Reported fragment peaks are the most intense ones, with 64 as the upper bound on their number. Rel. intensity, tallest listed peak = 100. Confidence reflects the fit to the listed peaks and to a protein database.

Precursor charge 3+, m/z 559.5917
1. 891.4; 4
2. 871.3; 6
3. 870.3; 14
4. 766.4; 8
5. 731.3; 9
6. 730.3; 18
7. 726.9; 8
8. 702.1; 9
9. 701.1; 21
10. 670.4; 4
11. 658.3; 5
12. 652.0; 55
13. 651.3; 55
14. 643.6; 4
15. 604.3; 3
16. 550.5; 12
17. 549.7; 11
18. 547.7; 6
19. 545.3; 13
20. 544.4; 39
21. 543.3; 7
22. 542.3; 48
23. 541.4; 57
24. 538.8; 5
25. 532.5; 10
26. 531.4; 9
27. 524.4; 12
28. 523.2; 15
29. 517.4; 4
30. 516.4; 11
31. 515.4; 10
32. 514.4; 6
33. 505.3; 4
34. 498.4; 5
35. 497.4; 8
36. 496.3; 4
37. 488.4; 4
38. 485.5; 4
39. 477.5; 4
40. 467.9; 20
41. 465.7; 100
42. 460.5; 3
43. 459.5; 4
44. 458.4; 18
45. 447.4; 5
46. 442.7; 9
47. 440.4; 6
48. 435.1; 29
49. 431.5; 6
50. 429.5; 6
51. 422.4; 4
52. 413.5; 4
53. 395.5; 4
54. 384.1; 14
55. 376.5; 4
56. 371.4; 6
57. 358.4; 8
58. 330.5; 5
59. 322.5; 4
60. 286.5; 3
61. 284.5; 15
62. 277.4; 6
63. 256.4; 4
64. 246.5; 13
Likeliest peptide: EFVWWYNGHPDAR - 99%
Precursor mass error: +0.1 ppm | Matched intensity: 38% | Bond coverage: 6 of 12 | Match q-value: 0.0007 | Protein: NADPH:adrenodoxin oxidoreductase, mitochondrial (CHLRE_13g562550v5, A0A2K3CZ17) | Protein positions: 168-180 | Neutral mass: 1675.753 Da | Residues the ladder does not order: E1-F2, N7-H9, P10-D11, A12-R13
Interpreted peaks: 246.5 = y2, 277.4 = b2, 358.4 = b3-H2O, 384.1 = y7(2+), 440.4 = y4-H2O, 458.4 = y4, 459.5 = y4 isotope, 465.7 = y8(2+), 467.9 = y11(3+), 544.4 = b4-H2O, 545.3 = b4-H2O isotope, 651.3 = y10(2+), 701.1 = y11(2+)

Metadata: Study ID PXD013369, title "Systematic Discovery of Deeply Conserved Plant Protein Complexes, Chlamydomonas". Taxonomy: Chlamydomonas reinhardtii. The sample: run type: fraction series; material: whole cells; fraction: 50. Peptides were generated by digestion with trypsin. Fragmentation by CID. The fragment scans are low resolution (about ±0.5 m/z).